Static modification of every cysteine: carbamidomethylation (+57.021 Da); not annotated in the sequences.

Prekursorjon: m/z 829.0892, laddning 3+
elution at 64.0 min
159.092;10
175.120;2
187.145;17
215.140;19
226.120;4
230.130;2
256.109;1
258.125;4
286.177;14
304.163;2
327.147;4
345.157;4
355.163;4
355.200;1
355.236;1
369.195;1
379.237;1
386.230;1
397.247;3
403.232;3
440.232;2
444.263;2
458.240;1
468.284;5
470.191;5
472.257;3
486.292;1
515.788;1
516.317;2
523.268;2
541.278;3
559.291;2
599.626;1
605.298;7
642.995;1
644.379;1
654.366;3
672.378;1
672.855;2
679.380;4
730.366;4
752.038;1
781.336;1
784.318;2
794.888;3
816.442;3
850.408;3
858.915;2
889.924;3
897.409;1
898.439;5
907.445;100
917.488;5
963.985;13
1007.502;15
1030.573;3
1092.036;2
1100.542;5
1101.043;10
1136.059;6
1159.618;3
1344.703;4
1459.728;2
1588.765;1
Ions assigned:
175.120  y1+
304.163  y2+
403.232  y3+
516.317  y4+
679.380  y5+
816.442  y6+
917.488  y7+
1030.573  y8+
515.788  y8++
1159.618  y9+
1344.703  y12+
672.855  y12++
1459.728  y13+
730.366  y13++
1588.765  y14+
794.888  y14++
858.915  y15++
907.445  y16++
963.985  y17++
1007.502  y18++
1100.542  y19++
1136.059  y20++
215.140  b2+
286.177  b3+
472.257  b4+
559.291  b5+
672.378  b6+
850.408  y15-NH3++
898.439  y16-H2O++
1092.036  y19-NH3++
541.278  b5-H2O+
654.366  b6-H2O+
187.145  a2+
444.263  a4+
644.379  a6+
226.120  internal PQ
230.130  internal AW-CO
258.125  internal AW
327.147  internal AWS-H2O
345.157  internal AWS
355.163  internal PQE
458.240  internal LAWS
470.191  internal PQED
159.092  imm(W)
1101.043  y19++ 13C
Ranking:
- TLAWSLPQEDGGAEITHYIVER | almost certain, 99%
Molecular formula: C111H169N29O36; Calculated monoisotopic mass: 2484.2285 Da; Error: +6.9 ppm; Protein: Titin (TTN, Q8WZ42); Location: 30085-30106; Protein's organism: Homo sapiens; Precursor neutral mass: 2484.246 Da

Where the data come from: This one is from Homo sapiens. Conditions of this sample: clinical group: histologically normal; time: adult; material: heart; extract: basic reversed-phase peptide fractionation; method: basic reversed-phase fractionation, LTQ Orbitrap Velos; fraction: 24. Method used for fragmentation: HCD.